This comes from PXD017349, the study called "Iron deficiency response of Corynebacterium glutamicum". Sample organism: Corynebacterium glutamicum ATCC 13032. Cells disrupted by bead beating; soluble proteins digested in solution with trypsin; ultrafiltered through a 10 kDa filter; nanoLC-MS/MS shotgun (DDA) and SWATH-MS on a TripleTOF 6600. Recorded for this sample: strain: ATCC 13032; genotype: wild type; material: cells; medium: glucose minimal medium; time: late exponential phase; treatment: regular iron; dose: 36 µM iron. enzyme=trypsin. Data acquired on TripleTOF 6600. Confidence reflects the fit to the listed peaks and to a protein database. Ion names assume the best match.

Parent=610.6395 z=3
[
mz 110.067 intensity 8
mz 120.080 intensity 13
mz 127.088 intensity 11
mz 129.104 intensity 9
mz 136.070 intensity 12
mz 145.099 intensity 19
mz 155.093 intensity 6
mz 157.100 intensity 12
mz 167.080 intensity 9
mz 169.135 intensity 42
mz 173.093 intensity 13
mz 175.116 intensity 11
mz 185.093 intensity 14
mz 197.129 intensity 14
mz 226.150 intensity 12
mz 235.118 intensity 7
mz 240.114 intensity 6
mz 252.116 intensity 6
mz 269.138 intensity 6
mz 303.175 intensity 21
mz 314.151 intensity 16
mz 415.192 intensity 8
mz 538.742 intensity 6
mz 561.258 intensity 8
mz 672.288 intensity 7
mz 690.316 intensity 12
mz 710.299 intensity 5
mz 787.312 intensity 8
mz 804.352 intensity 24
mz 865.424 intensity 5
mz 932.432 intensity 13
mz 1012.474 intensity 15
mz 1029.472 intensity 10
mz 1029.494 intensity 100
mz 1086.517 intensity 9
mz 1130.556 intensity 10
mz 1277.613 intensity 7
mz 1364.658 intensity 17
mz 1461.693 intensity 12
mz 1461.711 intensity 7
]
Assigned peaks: 175.116 y1; 303.175 y2; 561.258 y4; 690.316 y5; 804.352 y6; 932.432 y7; 1029.494 y8; 1130.556 y9; 1277.613 y10; 1364.658 y11; 1461.693 y12; 173.093 b2; 415.192 y3-NH3; 672.288 y5-H2O; 787.312 y6-NH3; 1012.474 y8-NH3; 145.099 a2; 167.080 int PS-H2O; 169.135 int PV-CO; 185.093 int PS; 197.129 int PV; 120.080 immonium F
Peptide matches:
1. ATPVPSFTPKNEEEQR - 99%
Molecular formula: C79H124N22O28 | Theoretical neutral mass: 1828.8955 Da | Intensity explained: 72% | Bonds covered: 12 of 15 | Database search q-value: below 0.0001 | Organism: Corynebacterium glutamicum | Precursor neutral mass: 1828.897 Da